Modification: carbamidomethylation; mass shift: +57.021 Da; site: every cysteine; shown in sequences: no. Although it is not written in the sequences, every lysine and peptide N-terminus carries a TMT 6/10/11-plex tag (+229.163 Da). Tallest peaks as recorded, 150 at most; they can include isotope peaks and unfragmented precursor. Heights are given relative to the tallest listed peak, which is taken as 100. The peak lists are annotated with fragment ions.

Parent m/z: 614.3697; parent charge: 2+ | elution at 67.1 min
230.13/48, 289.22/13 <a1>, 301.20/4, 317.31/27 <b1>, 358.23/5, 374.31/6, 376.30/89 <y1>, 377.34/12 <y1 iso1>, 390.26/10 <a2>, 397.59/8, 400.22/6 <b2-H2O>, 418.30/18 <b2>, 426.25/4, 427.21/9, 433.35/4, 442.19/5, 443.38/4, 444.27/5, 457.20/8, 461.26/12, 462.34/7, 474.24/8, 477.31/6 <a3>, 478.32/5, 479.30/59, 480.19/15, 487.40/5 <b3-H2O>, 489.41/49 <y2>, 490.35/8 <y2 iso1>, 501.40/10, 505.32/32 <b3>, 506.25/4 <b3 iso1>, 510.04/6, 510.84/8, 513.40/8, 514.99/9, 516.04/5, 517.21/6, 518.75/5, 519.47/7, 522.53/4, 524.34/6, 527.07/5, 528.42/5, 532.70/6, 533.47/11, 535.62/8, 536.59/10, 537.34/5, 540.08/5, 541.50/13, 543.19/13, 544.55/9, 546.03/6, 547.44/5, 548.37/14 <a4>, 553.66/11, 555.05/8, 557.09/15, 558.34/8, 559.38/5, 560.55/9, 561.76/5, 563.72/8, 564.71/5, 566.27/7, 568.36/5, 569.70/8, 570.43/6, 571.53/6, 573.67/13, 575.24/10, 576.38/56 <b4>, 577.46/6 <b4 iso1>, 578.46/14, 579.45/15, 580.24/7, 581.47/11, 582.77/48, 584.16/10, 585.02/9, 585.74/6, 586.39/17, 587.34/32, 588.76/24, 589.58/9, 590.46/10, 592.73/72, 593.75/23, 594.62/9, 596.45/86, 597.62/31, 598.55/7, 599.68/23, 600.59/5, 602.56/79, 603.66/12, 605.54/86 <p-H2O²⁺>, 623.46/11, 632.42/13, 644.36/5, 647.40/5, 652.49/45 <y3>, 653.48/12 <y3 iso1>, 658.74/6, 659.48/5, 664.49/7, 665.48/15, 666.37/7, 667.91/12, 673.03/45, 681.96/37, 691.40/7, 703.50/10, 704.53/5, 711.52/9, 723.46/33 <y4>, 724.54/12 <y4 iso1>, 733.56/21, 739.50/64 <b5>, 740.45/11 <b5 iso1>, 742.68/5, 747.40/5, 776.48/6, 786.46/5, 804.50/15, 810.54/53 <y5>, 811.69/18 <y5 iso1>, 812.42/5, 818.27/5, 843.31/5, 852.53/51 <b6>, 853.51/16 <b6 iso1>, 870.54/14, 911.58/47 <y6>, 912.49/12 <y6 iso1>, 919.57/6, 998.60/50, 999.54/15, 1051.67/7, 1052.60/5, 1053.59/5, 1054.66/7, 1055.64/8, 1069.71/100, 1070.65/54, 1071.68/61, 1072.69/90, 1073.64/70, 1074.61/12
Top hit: STSAYLK - secure
Calculated mass: 1226.7276 Da
Mass error: -2.3 ppm
Source protein: Alpha-1B-glycoprotein (A1bg, Q19LI2)
Precursor neutral mass: 1226.725 Da
Residues whose order the peaks leave open: none

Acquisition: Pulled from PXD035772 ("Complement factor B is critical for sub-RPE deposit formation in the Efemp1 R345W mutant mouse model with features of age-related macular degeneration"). The sample derives from Mus musculus. Protein cleavage by trypsin. Fragmentation by CID; spectra measured on Orbitrap Fusion Lumos. The fragment scans are low resolution (about ±0.5 m/z).